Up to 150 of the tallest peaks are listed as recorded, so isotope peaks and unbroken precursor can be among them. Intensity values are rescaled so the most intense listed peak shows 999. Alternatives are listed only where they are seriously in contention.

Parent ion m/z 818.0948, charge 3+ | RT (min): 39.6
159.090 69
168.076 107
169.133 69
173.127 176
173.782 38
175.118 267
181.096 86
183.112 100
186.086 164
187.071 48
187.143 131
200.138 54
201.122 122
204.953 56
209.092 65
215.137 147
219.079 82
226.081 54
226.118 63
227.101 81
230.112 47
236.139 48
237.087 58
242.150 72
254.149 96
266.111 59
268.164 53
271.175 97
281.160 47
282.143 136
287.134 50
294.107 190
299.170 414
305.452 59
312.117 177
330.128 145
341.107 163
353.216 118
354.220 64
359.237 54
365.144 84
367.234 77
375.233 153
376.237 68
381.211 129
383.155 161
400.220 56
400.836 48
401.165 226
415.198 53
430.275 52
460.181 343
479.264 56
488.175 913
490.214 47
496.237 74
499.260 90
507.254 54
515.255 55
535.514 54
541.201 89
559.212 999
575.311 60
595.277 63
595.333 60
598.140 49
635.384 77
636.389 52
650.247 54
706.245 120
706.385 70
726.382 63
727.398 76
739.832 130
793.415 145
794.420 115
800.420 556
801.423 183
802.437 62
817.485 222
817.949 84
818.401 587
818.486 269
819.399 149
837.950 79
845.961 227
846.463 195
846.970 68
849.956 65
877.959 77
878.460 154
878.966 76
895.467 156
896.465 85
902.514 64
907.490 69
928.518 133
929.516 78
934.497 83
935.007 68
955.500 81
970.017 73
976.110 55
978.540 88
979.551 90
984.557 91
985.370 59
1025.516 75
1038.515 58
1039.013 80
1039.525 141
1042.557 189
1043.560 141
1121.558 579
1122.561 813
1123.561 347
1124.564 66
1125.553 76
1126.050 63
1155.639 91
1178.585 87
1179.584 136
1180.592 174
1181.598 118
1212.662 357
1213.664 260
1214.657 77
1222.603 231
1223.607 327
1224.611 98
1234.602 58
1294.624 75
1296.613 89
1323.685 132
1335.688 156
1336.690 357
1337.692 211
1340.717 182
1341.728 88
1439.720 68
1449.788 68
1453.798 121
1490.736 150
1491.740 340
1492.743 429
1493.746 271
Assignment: (ac)-ETGALAIGPM(ox)LQGLNKPVNDLSR
How sure: likely, 75%
Lower-ranked matches: none
Measured neutral mass: 2451.263 Da
Peak assignments: 175.118 (y(1)), 230.112 (internal TGA), 242.150 (internal GAL), 268.164 (internal IGP), 299.170 (internal LQG), 312.117 (b(3)-H2O), 330.128 (b(3)), 375.233 (y(3)), 376.237 (y(3) iso1), 383.155 (b(4)-H2O), 401.165 (b(4)), 415.198 (internal IGPM(ox)), 496.237 (b(5)-H2O), 727.398 (y(13)++), 800.420 (y(7)), 801.423 (y(7) iso1), 845.961 (y(16)-CH4SO++), 846.463 (y(16)-CH4SO++ iso1), 846.970 (y(16)-CH4SO++ iso2), 877.959 (y(16)++), 878.460 (y(16)++ iso1), 878.966 (y(16)++ iso2), 928.518 (y(8)), 929.516 (y(8) iso1), 934.497 (y(17)++), 935.007 (y(17)++ iso1), 970.017 (y(18)++), 1039.525 (b(20)++), 1042.557 (y(9)), 1043.560 (y(9) iso1), 1155.639 (y(10)), 1212.662 (y(11)), 1213.664 (y(11) iso1), 1214.657 (y(11) iso2), 1222.603 (b(12)-H2O), 1223.607 (b(12)-H2O iso1), 1224.611 (b(12)-H2O iso2), 1323.685 (y(12)-NH3), 1340.717 (y(12)), 1341.728 (y(12) iso1), 1453.798 (y(13))

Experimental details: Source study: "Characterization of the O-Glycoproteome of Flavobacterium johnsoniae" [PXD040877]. Material from Flavobacterium johnsoniae UW101 was analysed. Experimental condition: strain: UW101; material: soluble fraction; extract: SDS-PAGE gel bands, trypsin digest. Protease used: trypsin. Instrument for these spectra: Orbitrap Fusion Lumos.